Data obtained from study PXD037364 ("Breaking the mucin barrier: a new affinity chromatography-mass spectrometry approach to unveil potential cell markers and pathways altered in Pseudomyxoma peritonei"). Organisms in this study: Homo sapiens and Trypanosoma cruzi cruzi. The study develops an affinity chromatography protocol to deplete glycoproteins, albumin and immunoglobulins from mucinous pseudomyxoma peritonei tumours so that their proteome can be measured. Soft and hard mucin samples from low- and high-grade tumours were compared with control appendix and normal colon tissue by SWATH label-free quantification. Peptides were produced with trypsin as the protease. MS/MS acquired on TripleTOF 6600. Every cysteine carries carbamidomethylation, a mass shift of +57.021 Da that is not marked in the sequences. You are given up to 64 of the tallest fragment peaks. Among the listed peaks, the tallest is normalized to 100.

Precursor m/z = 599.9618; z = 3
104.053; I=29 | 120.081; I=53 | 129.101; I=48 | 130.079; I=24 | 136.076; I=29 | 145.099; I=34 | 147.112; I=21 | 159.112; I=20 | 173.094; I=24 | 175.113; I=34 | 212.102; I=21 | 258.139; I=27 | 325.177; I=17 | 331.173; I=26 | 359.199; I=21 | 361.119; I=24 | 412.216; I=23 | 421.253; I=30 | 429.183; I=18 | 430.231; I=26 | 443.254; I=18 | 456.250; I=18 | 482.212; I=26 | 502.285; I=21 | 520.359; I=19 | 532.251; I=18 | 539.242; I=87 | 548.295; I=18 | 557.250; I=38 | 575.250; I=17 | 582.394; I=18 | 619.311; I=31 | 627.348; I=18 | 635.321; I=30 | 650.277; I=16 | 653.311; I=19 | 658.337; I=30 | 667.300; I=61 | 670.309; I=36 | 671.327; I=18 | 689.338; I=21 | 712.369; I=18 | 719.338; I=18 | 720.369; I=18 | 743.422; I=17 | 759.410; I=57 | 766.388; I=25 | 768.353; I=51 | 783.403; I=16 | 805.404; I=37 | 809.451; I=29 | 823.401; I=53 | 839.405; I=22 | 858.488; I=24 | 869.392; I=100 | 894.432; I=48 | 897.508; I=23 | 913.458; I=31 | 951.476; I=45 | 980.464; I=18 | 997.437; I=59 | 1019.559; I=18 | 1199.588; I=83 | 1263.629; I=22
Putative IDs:
  MNDLTIIQTTQGFCR (0.99)
Modified residues: only the fixed ones | Formula: C75H124N22O25S2 | Monoisotopic mass: 1796.8549 Da | Error: +4.8 ppm | Backbone bonds with an ion: 8 of 14 | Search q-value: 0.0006 | Protein's organism: Homo sapiens | Precursor neutral mass: 1796.864 Da
Fragment ions:
  104.053 immonium M
  120.081 immonium F
  361.119 b3
  443.254 internal DLTI
  482.212 y3
  539.242 y4
  575.250 b5
  650.277 y5-NH3
  667.300 y5
  768.353 y6
  783.403 b7-H2O
  869.392 y7
  997.437 y8